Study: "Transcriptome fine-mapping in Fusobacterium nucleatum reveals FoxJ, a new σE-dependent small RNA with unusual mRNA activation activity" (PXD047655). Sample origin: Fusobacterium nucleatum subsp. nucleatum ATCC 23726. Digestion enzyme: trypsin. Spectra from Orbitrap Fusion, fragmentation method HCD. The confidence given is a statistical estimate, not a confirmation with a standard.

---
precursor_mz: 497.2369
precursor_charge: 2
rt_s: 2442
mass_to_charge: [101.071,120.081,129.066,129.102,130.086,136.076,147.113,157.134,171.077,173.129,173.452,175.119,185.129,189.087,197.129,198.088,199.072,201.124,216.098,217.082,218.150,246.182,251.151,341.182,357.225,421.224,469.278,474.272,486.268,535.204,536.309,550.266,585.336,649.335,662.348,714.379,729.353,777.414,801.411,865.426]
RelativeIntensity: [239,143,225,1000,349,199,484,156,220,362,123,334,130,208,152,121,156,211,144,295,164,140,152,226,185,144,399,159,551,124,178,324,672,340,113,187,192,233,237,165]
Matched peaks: 175.119 -> y1 +R; 421.224 -> y3 +VM(ox); 550.266 -> y4 +E; 649.335 -> y5 +V; 129.066 -> b2 +GA; 216.098 -> b3 +S; 357.225 -> y3-CH4SO; 486.268 -> y4-CH4SO; 585.336 -> y5-CH4SO; 714.379 -> y6-CH4SO; 801.411 -> y7-CH4SO; 198.088 -> b3-H2O; 101.071 -> a2
Assignment: GASEVEVM(ox)R - 0.99
Modified residues: oxidation on M8
Theoretical neutral mass: 992.4597 Da
Mass error: -0.5 ppm
Share of listed intensity explained: 37%
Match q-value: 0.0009
Source protein: Large ribosomal subunit protein bL28 (rpmB, Q8RDR9)
Species: Fusobacterium nucleatum
Measured neutral mass: 992.459 Da